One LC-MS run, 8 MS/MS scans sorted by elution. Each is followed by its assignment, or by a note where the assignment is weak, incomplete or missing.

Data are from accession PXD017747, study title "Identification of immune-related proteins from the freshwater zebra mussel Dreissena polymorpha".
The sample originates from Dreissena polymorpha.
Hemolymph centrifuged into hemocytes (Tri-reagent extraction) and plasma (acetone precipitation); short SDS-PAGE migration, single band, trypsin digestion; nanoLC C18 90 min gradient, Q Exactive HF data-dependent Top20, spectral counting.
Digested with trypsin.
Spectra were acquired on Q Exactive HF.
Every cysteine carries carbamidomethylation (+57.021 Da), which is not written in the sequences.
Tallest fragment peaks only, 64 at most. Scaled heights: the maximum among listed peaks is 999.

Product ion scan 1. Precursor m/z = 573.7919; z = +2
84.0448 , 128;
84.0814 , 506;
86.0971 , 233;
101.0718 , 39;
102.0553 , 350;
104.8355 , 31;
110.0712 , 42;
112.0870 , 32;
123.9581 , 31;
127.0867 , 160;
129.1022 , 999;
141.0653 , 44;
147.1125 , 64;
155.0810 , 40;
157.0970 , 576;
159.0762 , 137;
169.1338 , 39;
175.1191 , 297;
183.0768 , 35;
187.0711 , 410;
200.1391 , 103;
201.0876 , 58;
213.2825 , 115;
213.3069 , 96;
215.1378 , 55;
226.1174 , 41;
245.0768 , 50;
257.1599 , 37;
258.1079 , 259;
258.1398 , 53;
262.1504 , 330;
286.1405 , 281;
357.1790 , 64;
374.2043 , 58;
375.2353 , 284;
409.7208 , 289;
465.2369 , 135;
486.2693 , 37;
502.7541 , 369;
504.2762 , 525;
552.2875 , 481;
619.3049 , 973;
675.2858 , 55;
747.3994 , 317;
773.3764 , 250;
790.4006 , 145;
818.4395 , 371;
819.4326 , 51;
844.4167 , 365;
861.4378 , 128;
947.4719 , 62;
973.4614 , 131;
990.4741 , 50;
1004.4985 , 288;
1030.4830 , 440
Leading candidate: (+43.01)-VGEAKDELSR 0.45 or VGEAK(+43.01)DELSR 0.45 or something else 0.10
Protein: Uncharacterized protein (DPMN_059123, A0A9D4C3D2)
Identified fragments for the leading candidate: imm E-H2O (84.0448), imm K-NH3 (84.0814), imm L/I (86.0971), imm E (102.0553), imm R-NH3 (112.0870), y(1) (175.1191), internal-GEA (258.1079), y(2) (262.1504), y(6)++ (374.2043), y(3) (375.2353), y(7)++ (409.7208), y(8)-H2O++ (465.2369), y(4)-H2O (486.2693), y(9)++ (502.7541), y(4) (504.2762), y(5) (619.3049), y(6) (747.3994), y(7) (818.4395), y(8) (947.4719), y(9) (1004.4985)

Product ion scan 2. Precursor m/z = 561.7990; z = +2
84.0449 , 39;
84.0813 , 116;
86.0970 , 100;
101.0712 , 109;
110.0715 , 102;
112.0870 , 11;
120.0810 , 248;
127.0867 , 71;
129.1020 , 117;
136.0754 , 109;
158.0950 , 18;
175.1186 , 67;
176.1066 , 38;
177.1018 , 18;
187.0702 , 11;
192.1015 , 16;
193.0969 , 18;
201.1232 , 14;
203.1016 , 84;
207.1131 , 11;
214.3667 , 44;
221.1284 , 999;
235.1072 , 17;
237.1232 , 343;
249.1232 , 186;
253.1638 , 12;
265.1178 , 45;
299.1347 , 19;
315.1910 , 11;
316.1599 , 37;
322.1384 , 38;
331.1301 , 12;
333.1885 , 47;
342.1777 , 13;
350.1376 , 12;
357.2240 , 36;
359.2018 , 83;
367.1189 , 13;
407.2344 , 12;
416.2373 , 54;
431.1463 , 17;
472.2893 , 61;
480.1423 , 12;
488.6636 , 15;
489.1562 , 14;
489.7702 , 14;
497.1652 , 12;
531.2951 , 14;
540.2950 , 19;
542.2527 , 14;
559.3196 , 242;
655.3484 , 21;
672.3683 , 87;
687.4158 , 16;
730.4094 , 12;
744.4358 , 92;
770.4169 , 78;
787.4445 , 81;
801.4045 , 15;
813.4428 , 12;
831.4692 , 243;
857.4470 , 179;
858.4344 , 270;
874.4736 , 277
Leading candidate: TFSGK(+43.01)SIRPS 0.70 or (+43.01)-TFSGKSIRPS 0.15 or something else 0.15
Protein: Arp2/3 complex 34 kDa subunit (DPMN_062582, A0A9D4C9Z3)
Identified fragments for the leading candidate: imm L/I (86.0970), imm R-NH3 (112.0870), imm F (120.0810), internal-SI (201.1232), y(2) (203.1016), internal-FS-CO (207.1131), a(2) (221.1284), internal-FS (235.1072), b(2) (249.1232), internal-SGK(+43.01) (316.1599), y(3)-NH3 (342.1777), internal-SIR (357.2240), y(3) (359.2018), y(4) (472.2893), y(5) (559.3196), y(6) (730.4094), y(7)-NH3 (770.4169), y(7) (787.4445), y(8)-NH3 (857.4470), y(8) (874.4736)

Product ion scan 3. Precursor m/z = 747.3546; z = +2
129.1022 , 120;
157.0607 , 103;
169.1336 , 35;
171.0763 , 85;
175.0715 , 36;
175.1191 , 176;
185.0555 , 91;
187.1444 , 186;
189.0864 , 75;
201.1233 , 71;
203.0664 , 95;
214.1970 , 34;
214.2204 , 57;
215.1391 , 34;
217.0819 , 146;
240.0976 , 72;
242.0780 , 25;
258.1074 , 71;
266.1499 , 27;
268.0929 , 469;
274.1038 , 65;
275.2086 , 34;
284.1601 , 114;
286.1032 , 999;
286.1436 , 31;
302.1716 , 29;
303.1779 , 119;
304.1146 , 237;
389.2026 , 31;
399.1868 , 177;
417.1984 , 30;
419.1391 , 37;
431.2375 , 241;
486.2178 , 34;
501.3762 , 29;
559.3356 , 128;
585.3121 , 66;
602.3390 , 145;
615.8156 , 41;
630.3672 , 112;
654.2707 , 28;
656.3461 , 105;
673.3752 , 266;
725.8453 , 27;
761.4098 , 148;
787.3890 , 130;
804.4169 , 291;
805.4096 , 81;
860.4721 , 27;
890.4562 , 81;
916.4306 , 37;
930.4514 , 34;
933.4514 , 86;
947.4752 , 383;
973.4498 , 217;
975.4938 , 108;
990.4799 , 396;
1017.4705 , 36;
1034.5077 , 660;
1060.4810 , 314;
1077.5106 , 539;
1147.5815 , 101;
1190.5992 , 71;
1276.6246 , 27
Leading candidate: DSTLSGEMAK(+43.01)QQR 0.90
Error: +0.4 ppm
Intensity explained: 63%
Protein: F-actin cross-linking protein (DPMN_090261, A0A9D4KXE1)
Identified fragments: internal-ST-H2O (171.0763), a(2) (175.0715), y(1) (175.1191), b(2)-H2O (185.0555), internal-TL-CO (187.1444), internal-ST (189.0864), internal-LS (201.1233), b(2) (203.0664), internal-TL (215.1391), internal-SGE (274.1038), internal-STL-H2O (284.1601), b(3)-H2O (286.1032), internal-STL (302.1716), y(2) (303.1779), b(3) (304.1146), a(4) (389.2026), b(4)-H2O (399.1868), b(4) (417.1984), y(3) (431.2375), b(5)-H2O (486.2178), y(4)-NH3 (585.3121), y(4) (602.3390), y(5)-NH3 (656.3461), y(5) (673.3752), y(6)-NH3 (787.3890), y(6) (804.4169), y(7)-NH3 (916.4306), y(7) (933.4514), y(8)-NH3 (973.4498), y(8) (990.4799), y(9)-NH3 (1060.4810), y(9) (1077.5106), y(10) (1190.5992)

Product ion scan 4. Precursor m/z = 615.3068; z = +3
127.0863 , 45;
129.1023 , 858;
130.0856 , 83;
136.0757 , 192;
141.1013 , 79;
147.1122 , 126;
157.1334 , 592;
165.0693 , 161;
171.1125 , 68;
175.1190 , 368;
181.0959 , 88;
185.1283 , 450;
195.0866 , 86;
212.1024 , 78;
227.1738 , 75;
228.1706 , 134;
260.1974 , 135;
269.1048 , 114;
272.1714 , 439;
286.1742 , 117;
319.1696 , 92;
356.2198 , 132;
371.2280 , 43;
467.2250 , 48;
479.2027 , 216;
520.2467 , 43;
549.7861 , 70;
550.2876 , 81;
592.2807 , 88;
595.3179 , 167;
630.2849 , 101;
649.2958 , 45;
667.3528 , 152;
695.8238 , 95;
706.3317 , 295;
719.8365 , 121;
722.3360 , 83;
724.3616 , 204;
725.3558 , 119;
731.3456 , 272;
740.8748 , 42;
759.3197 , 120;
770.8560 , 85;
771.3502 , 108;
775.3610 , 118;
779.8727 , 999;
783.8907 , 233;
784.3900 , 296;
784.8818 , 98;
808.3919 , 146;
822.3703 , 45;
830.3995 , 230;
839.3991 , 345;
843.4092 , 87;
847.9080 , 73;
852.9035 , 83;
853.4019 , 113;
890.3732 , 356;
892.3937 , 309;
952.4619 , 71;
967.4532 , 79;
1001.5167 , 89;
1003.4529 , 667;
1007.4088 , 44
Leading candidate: ALTPANRLN(+0.98)GEGGLCGSR 0.95
Error: -1.1 ppm
Intensity explained: 43%
Protein: Uncharacterized protein (DPMN_171593, A0A9D4E1G3)
Identified fragments: a(2) (157.1334), internal-GL (171.1125), y(1) (175.1190), b(2) (185.1283), b(3) (286.1742), y(3) (319.1696), y(4) (479.2027), y(15)+++ (520.2467), b(6)-H2O (550.2876), y(5) (592.2807), y(12)-NH3++ (630.2849), y(6) (649.2958), internal-PANRLN(+0.98) (667.3528), y(13)++ (695.8238), y(7) (706.3317), y(14)-H2O++ (722.3360), y(14)++ (731.3456), y(15)-H2O++ (770.8560), y(15)-NH3++ (771.3502), y(15)++ (779.8727), y(16)++ (830.3995), y(9) (892.3937), y(10) (1007.4088)

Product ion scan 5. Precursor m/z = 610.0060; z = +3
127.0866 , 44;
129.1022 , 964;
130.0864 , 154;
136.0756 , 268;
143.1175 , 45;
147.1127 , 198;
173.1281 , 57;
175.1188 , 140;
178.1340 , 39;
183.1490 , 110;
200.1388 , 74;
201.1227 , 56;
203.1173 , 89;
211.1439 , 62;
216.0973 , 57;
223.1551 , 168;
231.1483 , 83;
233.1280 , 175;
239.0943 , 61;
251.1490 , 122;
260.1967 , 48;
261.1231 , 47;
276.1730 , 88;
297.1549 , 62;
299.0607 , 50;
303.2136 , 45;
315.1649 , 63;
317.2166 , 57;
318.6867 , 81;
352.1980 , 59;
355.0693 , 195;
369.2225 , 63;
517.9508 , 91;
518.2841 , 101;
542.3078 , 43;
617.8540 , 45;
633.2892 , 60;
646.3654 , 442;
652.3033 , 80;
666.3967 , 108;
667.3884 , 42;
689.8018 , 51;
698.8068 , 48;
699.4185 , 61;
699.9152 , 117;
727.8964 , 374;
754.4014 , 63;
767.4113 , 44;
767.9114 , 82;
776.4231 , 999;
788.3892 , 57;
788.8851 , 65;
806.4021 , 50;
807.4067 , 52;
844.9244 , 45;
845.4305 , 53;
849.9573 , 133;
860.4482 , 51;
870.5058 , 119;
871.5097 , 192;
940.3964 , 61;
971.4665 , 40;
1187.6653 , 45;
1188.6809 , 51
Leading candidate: KFPYGGLNAGRPVTPPR at M+1 0.99
Intensity explained: 40%
Protein: Serine/threonine-protein phosphatase (DPMN_009335, A0A9D4N0A9)
Identified fragments: imm Y (136.0756), y(1) (175.1188), b(2) (276.1730), b(5)++ (297.1549), y(3)-NH3 (352.1980), y(3) (369.2225), y(15)+++ (517.9508), y(15)+++ iso1 (518.2841), y(12)++ (617.8540), y(13)++ (646.3654), y(6) (666.3967), y(14)++ (727.8964), y(15)-H2O++ (767.4113), y(15)-NH3++ (767.9114), y(15)++ (776.4231), y(16)++ (849.9573)

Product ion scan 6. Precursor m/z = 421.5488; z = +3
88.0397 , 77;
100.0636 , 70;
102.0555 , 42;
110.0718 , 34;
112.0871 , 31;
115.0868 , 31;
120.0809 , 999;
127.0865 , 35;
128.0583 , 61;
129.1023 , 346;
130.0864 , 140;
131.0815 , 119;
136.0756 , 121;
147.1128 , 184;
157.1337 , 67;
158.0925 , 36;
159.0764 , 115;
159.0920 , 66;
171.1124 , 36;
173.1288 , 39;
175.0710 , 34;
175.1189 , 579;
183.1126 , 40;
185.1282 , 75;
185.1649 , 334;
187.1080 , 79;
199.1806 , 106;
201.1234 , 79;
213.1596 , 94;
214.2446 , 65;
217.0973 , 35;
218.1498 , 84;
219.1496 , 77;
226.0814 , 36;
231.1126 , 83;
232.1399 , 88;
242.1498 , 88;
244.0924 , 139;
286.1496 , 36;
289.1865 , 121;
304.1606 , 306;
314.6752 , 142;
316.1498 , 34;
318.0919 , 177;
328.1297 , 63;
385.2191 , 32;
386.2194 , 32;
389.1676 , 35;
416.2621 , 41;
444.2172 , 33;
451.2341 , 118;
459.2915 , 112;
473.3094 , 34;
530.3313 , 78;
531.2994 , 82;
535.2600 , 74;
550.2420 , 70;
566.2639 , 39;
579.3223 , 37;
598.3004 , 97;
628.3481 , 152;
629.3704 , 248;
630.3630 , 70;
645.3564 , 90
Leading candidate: SDDVTVDAGLAAK at M+1 0.99
Intensity explained: 21%
Protein: Annexin (DPMN_098065, A0A9D4R6A9)
Identified fragments: imm D (88.0397), y(1)-H2O (129.1023), y(1)-NH3 (130.0864), y(1) (147.1128), a(2) (175.0710), y(2)-NH3 (201.1234), y(2) (218.1498), y(3) (289.1865), b(3) (318.0919), y(5) (459.2915), y(6) (530.3313), y(7) (645.3564)

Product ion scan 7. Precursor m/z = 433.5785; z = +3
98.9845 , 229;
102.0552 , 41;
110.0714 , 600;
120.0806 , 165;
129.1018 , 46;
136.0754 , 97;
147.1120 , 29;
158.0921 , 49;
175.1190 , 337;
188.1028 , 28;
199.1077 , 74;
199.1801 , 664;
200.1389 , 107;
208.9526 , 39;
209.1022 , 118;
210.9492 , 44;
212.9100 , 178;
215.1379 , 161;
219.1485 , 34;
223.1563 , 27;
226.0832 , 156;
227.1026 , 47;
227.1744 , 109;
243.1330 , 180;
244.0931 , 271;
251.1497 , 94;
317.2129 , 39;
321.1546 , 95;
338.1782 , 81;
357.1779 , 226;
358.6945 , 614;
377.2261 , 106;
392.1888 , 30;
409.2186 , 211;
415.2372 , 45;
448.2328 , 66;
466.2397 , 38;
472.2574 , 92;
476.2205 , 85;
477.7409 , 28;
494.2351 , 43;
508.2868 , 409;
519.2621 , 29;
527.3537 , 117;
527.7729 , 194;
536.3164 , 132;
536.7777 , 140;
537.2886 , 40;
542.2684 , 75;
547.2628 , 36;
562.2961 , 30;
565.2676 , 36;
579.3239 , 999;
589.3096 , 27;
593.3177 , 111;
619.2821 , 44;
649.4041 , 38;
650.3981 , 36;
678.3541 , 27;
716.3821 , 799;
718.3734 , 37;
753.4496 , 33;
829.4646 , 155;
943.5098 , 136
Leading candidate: no peptide assigned

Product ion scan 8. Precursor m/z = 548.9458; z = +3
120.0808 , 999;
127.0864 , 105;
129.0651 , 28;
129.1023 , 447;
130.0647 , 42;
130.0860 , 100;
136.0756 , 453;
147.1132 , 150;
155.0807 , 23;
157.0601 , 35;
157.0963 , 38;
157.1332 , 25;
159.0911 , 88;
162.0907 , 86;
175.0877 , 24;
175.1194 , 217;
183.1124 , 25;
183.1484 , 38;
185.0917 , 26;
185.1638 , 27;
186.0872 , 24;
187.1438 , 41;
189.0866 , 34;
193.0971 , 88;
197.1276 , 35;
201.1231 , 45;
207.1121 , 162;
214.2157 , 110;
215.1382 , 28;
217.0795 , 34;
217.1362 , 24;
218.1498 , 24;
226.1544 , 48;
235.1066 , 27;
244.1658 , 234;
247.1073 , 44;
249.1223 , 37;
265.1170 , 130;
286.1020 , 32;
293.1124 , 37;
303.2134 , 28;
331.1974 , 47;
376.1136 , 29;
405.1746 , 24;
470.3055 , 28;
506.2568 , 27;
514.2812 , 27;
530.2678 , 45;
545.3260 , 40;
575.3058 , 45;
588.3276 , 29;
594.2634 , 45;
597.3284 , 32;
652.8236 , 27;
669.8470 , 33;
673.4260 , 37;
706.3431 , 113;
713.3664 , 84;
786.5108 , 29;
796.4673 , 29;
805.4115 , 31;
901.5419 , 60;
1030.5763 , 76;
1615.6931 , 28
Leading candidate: FSSEYEDLKTLSPK at M+1 0.99
Intensity explained: 65%
Protein: protein-tyrosine-phosphatase (DPMN_013076, A0A9D4N782)
Identified fragments: imm F (120.0808), y(1)-H2O (129.1023), y(1)-NH3 (130.0860), imm Y (136.0756), y(1) (147.1132), y(3)-H2O++ (157.0963), internal-LS-H2O (183.1124), internal-SP (185.0917), internal-TL-CO (187.1438), internal-TL-H2O (197.1276), internal-LS (201.1231), a(2) (207.1121), internal-TL (215.1382), y(2)-H2O (226.1544), b(2) (235.1066), y(2) (244.1658), internal-EY-CO (265.1170), internal-EY (293.1124), y(3) (331.1974), y(5) (545.3260), y(10)-H2O++ (588.3276), y(10)++ (597.3284), y(6) (673.4260), y(7) (786.5108), y(8) (901.5419), y(9) (1030.5763)